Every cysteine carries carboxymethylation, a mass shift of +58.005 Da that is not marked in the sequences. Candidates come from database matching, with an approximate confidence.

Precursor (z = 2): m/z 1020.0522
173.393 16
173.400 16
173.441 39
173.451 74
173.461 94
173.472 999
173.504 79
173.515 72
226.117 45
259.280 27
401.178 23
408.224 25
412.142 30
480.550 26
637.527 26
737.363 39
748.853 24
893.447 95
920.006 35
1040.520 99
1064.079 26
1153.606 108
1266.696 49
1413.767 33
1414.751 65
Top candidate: VTPQSLFILFGVYGDVQR
Reliability: 90%
Next best: nothing close
Modifications: none
Molecular formula: C96H147N23O26
Monoisotopic mass: 2038.0888 Da
Matched intensity: 22%
Taxon: Sus scrofa
Order not shown by the fragments: V1-T2, P3-L6, G11-V12, Y13-R18
Identified fragments: 408.224 [b4-18] | 737.363 [y6] | 893.447 [y8] | 920.006 [y16(2+)] | 1040.520 [y9] | 1153.606 [y10] | 1266.696 [y11] | 1413.767 [y12]

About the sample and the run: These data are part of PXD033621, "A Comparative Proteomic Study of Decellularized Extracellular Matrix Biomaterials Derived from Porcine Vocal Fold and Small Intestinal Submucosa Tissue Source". The sample analysed here came from Sus scrofa. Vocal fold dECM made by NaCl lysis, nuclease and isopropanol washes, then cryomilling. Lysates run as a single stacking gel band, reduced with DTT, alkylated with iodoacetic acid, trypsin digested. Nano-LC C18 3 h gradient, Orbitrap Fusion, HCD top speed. Protease used: trypsin. The experiment used Orbitrap Fusion as its mass spectrometer.